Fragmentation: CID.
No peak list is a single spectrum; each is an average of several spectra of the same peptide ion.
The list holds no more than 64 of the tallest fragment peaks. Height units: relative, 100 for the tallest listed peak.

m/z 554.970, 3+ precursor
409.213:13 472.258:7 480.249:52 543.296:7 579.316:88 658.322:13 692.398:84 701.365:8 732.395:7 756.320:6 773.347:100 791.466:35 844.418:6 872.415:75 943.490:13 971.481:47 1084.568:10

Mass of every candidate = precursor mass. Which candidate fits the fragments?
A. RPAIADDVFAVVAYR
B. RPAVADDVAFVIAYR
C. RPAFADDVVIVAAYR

C, namely RPAFADDVVIVAAYR.

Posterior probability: 0.99
Fragment assignments: 409.213 = y3, 480.249 = y4, 579.316 = y5, 692.398 = y6, 791.466 = y7, 472.258 = b4, 543.296 = b5, 658.322 = b6, 773.347 = b7, 872.415 = b8, 971.481 = b9, 1084.568 = b10, 756.320 = b7-NH3, 844.418 = a8, 943.490 = a9